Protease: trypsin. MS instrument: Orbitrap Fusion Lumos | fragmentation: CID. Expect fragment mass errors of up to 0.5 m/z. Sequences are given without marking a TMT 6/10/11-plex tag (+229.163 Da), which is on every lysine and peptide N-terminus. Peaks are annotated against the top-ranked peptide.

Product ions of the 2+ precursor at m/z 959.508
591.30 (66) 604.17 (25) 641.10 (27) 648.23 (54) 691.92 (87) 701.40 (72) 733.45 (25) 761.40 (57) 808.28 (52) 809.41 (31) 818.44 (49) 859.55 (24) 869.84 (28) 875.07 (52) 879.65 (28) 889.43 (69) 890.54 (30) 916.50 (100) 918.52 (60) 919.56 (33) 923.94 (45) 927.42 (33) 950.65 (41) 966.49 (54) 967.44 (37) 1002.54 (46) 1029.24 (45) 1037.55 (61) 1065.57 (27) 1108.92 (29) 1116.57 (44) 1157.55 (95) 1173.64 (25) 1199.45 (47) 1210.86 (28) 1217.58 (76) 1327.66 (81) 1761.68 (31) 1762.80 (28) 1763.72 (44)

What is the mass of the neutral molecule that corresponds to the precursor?
Subtract 1.00728 from the m/z and multiply the result by 2: 1917.001 Da.

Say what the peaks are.
604.17,y5
701.40,y6
859.55,y8
916.50,y9
1157.55,y12
1327.66,y14
591.30,b3
648.23,b4
761.40,b5
818.44,b6
889.43,b7
1002.54,b8
1116.57,b10
1217.58,b11
733.45,a5
950.65,p-H2O²⁺
890.54,b7 iso1

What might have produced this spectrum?
TMEGIGAIGGTPPAFNR
Match probability: 0.99